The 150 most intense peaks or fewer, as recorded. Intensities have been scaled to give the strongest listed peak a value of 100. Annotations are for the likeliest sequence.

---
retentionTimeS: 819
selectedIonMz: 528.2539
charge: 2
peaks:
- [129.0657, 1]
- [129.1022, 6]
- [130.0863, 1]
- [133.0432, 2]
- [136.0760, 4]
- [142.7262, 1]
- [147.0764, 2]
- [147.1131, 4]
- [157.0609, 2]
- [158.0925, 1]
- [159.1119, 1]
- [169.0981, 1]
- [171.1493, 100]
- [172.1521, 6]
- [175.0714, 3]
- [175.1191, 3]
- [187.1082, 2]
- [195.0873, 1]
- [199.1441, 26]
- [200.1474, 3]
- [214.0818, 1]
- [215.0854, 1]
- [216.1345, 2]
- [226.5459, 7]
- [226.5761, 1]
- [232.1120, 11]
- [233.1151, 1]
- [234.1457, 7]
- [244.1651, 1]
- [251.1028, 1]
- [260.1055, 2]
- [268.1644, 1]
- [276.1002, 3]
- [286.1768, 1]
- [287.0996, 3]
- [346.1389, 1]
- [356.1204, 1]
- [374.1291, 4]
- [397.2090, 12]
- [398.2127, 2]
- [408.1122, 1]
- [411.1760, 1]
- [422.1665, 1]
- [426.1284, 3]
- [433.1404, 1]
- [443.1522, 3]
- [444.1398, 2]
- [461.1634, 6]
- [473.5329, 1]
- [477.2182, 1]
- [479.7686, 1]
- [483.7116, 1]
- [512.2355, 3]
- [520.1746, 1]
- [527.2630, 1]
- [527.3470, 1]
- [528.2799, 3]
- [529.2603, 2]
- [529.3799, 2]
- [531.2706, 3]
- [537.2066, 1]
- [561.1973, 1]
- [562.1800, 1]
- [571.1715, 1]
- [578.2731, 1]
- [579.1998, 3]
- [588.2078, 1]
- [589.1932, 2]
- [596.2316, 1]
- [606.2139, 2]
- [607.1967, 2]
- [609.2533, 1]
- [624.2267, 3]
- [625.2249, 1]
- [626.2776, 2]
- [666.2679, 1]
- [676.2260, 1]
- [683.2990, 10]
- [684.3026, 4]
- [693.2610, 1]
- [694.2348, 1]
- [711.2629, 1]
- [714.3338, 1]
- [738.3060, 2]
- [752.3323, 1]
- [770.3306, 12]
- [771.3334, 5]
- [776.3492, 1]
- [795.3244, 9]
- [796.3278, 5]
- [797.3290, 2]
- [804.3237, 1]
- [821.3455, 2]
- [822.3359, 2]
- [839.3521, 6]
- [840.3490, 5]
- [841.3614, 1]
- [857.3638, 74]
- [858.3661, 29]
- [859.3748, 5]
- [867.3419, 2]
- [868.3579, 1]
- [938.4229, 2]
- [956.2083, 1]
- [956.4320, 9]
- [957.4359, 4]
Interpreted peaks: {"147.1131": "y1 +K", "234.1457": "y2 +S", "397.2090": "y3 +Y", "512.2355": "y4 +D", "626.2776": "y5 +N", "683.2990": "y6 +G", "770.3306": "y7 +S", "857.3638": "y8 +S", "956.4320": "y9 +V", "199.1441": "b2 +VV", "286.1768": "b3 +S", "129.1022": "y1-H2O", "130.0863": "y1-NH3", "216.1345": "y2-H2O", "609.2533": "y5-NH3", "666.2679": "y6-NH3", "839.3521": "y8-H2O", "938.4229": "y9-H2O", "268.1644": "b3-H2O", "171.1493": "a2", "147.0764": "int. SS-CO", "157.0609": "int. SS-H2O", "159.1119": "int. VS-CO", "169.0981": "int. VS-H2O", "175.0714": "int. SS", "187.1082": "int. VS", "251.1028": "int. YS", "287.0996": "int. GND", "374.1291": "int. SGND", "136.0760": "imm(Y)", "172.1521": "a2 isotope", "200.1474": "b2 isotope", "398.2127": "y3 isotope", "684.3026": "y6 isotope", "771.3334": "y7 isotope", "840.3490": "y8-H2O isotope", "858.3661": "y8 isotope", "859.3748": "y8 2nd isotope", "957.4359": "y9 isotope"}
Best candidate: VVSSGNDYSK [0.99]
PTMs: none
Precursor error: +0.1 ppm
Matched intensity: 74%
Bonds covered: 9 of 9
Neutral mass: 1054.493 Da

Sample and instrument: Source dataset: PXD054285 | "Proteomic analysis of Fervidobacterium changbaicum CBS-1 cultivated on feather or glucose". Organism of origin: Fervidobacterium changbaicum. Experimental condition: strain: CBS-1; genome: CP026721. The enzyme used for digestion was trypsin. Which instrument? Orbitrap Exploris 480.